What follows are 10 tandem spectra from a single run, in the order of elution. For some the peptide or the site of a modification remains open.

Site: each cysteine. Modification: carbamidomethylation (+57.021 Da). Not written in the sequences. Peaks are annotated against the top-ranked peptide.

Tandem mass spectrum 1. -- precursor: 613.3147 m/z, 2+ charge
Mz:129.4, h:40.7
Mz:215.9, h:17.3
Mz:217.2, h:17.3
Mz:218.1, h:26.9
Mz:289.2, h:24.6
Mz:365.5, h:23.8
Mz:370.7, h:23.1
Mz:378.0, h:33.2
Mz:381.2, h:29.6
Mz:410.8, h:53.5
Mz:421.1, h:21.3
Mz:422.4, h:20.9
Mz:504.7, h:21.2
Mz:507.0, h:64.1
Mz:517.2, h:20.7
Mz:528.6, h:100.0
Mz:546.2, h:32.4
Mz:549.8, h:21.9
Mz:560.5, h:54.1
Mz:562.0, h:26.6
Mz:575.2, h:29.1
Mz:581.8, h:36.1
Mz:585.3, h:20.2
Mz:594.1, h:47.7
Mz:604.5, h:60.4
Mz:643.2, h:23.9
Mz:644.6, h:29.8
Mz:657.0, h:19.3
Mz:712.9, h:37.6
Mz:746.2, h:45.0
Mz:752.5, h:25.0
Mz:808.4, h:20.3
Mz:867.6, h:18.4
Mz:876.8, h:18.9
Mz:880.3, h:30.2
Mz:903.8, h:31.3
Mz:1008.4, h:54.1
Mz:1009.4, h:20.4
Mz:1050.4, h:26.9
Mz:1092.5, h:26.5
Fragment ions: nothing assigned
Rank 1: none found

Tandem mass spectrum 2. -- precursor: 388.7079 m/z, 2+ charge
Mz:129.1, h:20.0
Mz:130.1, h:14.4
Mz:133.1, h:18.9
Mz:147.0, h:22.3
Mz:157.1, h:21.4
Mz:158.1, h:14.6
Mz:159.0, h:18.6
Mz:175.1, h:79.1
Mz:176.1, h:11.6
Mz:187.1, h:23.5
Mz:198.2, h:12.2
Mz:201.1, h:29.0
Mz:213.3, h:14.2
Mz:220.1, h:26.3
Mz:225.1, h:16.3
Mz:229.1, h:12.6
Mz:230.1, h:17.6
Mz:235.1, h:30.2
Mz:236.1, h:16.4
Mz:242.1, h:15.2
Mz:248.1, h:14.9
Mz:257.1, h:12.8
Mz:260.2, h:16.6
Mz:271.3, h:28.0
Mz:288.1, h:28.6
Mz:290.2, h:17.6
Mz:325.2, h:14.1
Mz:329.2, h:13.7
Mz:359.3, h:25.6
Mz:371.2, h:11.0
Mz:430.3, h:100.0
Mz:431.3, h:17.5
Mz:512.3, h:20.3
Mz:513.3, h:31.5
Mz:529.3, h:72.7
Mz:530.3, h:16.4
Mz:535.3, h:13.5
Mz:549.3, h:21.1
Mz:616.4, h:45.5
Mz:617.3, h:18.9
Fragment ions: nothing assigned
Rank 1: no confident match

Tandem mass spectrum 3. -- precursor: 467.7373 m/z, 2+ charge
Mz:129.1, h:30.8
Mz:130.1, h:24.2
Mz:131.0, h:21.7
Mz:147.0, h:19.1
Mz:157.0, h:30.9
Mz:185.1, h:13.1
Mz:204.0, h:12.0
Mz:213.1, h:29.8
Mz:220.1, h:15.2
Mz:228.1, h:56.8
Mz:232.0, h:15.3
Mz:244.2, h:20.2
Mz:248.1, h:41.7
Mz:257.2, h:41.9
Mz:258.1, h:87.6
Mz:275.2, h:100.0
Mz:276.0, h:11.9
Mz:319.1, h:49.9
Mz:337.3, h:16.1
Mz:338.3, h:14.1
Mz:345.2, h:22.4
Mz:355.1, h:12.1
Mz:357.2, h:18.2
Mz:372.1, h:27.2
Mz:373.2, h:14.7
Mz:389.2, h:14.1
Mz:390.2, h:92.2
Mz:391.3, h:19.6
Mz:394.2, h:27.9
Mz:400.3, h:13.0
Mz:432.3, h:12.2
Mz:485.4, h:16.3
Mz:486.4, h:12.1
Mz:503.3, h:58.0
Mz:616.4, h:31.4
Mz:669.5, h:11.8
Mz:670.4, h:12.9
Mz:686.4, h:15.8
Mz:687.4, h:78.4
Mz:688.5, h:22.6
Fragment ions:
147.0,y1 +K
319.1,y3 +AT
432.3,y4 +I
390.2,b3 +DCN
503.3,b4 +L
616.4,b5 +I
687.4,b6 +A
129.1,y1-H2O
258.1,b2-H2O
372.1,b3-H2O
485.4,b4-H2O
669.5,b6-H2O
670.4,b6-NH3
248.1,y2 or a2
391.3,b3 iso1
688.5,b6 iso1
Rank 1: DCNLIATK [90%]
Precursor error: +1.2 ppm
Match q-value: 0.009
Order not shown by the fragments: D1-N3

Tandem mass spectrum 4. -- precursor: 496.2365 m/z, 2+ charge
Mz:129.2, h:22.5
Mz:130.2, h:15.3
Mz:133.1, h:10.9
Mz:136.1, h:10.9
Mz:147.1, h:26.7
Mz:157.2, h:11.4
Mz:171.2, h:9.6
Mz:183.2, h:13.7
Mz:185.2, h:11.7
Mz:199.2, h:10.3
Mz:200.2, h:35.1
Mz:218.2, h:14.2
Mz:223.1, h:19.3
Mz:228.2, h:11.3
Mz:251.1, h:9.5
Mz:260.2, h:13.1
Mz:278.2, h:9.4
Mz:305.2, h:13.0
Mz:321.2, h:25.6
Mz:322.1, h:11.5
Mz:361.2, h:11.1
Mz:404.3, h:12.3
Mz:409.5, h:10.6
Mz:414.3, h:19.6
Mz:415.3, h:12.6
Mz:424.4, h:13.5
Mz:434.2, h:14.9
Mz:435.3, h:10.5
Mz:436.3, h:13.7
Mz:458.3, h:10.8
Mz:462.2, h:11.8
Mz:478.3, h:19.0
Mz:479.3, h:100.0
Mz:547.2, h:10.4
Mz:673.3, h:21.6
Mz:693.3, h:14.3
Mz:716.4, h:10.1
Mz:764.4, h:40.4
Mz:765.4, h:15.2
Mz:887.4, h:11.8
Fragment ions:
147.1,y1 +K
218.2,y2 +A
404.3,y3 +W
693.3,y5 +CE
764.4,y6 +A
228.2,b2 +NL
129.2,y1-H2O
200.2,a2
765.4,y6 iso1
Rank 1: NLACEWAK [95%]
Precursor error: -0.9 ppm
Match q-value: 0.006
Order not shown by the fragments: N1-L2, C4-E5

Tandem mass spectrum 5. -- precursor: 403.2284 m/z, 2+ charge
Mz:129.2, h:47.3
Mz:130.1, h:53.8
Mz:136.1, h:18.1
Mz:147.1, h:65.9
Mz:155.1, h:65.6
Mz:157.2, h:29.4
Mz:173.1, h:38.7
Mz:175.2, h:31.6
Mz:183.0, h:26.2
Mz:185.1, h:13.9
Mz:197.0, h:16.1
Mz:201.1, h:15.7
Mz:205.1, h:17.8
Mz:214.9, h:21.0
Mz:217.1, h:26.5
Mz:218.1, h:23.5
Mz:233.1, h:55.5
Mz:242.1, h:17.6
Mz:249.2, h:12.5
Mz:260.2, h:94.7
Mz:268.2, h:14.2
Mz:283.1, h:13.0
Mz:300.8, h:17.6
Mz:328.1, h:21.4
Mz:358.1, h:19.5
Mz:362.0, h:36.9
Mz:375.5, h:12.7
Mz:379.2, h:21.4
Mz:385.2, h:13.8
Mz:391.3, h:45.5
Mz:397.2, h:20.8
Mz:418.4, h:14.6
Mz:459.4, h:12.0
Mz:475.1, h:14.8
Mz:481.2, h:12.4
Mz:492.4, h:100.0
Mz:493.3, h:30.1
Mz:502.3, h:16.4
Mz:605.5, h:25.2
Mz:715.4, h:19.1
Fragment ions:
147.1,y1 +K
260.2,y2 +L
391.3,y3 +M
492.4,y4 +T
605.5,y5 +L
201.1,b2 +EA
129.2,y1-H2O
130.1,y1-NH3
242.1,y2-H2O
397.2,b4-H2O
173.1,a2
493.3,y4 iso1
Rank 1: EALTMLK [90%]
Precursor error: +0.9 ppm
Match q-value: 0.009
Order not shown by the fragments: E1-A2

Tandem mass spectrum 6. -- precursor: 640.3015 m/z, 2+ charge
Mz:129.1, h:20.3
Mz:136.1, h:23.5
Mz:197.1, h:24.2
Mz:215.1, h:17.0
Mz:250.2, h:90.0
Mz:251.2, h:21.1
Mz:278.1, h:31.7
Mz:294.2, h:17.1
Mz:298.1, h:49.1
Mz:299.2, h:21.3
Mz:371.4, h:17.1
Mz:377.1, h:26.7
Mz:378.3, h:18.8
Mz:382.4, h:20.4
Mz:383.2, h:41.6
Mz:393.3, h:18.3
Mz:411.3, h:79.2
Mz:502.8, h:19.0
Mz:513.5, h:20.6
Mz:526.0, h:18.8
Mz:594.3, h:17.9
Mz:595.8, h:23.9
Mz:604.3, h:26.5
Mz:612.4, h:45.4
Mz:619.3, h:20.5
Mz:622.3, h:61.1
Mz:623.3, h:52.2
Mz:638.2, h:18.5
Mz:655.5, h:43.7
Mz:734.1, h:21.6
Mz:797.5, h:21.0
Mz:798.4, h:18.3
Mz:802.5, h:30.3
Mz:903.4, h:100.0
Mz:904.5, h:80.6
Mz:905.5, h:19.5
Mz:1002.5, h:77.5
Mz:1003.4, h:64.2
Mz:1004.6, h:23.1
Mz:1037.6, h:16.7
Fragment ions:
802.5,y6
903.4,y7 +T
1002.5,y8 +V
278.1,b2 +NY
377.1,b3 +V
638.2,y5-NH3
250.2,a2
136.1,imm. Y
Rank 1: NYVTFTYSER [75%]

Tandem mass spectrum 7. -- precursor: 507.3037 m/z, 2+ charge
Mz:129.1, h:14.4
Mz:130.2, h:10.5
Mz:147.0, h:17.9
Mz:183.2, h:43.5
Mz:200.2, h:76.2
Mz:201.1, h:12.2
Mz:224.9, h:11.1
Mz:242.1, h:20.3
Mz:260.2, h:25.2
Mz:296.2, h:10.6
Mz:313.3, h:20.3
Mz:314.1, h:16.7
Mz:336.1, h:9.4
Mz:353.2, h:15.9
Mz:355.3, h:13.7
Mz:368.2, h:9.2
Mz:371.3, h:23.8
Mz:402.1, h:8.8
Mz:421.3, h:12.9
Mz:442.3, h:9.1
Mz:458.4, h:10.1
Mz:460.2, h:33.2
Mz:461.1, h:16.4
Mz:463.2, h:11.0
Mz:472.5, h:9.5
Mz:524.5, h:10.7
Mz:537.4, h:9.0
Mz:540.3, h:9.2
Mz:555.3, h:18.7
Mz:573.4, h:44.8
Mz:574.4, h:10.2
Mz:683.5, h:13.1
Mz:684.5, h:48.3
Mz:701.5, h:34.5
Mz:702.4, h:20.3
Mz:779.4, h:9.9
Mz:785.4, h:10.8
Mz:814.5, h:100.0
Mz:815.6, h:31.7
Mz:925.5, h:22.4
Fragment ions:
147.0,y1 +K
260.2,y2 +I
460.2,y4 +AE
573.4,y5 +L
701.5,y6 +Q
814.5,y7 +L
200.2,b2 +AQ
313.3,b3 +L
129.1,y1-H2O
242.1,y2-H2O
371.3,y3-H2O
442.3,y4-H2O
555.3,y5-H2O
683.5,y6-H2O
925.5,y8-NH3
183.2,b2-NH3
296.2,b3-NH3
537.4,b5-NH3
574.4,y5 iso1
702.4,y6 iso1
815.6,y7 iso1
Rank 1: AQLQLAEIK [95%]
Precursor error: +1.1 ppm
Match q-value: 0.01
Order not shown by the fragments: A1-Q2, A6-E7

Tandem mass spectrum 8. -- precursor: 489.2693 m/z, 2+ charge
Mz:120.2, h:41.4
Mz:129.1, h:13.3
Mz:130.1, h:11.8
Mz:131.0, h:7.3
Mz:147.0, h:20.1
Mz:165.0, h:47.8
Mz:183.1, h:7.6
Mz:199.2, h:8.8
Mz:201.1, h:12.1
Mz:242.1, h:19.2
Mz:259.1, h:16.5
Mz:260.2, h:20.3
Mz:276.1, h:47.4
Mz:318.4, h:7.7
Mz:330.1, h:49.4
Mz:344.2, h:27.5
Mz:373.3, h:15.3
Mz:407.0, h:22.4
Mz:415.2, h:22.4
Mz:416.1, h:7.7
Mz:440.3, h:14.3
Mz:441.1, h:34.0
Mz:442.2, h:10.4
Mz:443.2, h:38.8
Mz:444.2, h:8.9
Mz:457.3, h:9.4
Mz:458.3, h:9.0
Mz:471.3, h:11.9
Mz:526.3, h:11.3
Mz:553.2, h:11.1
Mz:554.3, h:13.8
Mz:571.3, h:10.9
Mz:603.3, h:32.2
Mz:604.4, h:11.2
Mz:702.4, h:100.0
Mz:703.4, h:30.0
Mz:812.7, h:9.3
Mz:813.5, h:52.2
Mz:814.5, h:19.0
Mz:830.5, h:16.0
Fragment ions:
147.0,y1 +K
260.2,y2 +I
373.3,y3 +I
603.3,y5 +DD
702.4,y6 +V
830.5,y7 +Q
276.1,b2 +FQ
129.1,y1-H2O
242.1,y2-H2O
471.3,y4-NH3
259.1,b2-NH3
813.5,y7-NH3 or b7-H2O
604.4,y5 iso1
703.4,y6 iso1
Rank 1: FQVDDIIK [45%]; else FQVDDLIK [45%]
Mass alone cannot separate the I and L versions.

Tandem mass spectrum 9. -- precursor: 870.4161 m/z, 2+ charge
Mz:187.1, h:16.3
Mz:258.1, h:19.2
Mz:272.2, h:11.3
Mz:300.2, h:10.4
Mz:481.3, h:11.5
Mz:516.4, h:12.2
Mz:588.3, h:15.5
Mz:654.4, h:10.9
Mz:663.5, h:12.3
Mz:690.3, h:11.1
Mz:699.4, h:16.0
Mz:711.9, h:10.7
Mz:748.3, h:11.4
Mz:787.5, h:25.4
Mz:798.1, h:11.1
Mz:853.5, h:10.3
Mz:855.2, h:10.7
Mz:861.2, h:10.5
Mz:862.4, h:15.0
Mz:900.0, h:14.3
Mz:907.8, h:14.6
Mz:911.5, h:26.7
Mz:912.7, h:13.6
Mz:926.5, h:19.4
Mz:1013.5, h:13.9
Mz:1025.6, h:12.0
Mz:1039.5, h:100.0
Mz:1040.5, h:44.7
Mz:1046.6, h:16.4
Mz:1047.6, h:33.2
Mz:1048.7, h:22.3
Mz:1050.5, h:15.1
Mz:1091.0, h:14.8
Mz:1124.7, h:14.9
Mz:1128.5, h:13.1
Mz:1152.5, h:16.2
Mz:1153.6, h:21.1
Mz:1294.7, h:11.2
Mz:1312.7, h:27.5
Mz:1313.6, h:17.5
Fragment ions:
1039.5,y9
1152.5,y10 +I
1312.7,y11 +C
187.1,b2 +GE
300.2,b3 +L
588.3,b5 +QC
272.2,a3
1040.5,y9 iso1
1313.6,y11 iso1
Rank 1: GELQCIASTTLDEFR [80%]

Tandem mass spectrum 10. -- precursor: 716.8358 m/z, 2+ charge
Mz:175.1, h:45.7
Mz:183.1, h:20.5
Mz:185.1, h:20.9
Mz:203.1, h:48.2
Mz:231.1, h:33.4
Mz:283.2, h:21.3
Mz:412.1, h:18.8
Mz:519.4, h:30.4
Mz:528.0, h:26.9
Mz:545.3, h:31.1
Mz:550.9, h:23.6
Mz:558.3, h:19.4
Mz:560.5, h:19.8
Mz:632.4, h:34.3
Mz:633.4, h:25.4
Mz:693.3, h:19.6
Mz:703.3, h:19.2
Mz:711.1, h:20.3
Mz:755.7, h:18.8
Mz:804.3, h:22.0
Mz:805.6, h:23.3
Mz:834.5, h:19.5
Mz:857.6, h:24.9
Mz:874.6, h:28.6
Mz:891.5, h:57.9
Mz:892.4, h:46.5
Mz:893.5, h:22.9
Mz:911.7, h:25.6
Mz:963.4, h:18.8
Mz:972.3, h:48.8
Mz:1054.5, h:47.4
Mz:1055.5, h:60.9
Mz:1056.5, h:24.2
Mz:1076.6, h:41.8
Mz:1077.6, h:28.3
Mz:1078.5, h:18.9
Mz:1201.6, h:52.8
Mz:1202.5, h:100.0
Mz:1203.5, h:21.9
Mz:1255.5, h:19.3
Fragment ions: nothing assigned
Rank 1: no confident match

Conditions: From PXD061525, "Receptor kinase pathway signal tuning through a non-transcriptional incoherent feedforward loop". Origin (species): Arabidopsis thaliana. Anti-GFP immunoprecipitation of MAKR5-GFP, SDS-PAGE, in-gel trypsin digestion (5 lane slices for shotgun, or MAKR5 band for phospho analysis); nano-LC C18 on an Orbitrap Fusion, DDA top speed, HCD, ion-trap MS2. Experimental condition: treatment: CLE45 peptide; material: roots; dose: 20 nM; time: 3 h treatment; extract: anti-GFP immunoprecipitate, gel lane 15-250 kDa. Digestion of the proteins employed trypsin. Instrument of acquisition: Orbitrap Fusion. The fragment scans are low resolution (about ±0.5 m/z).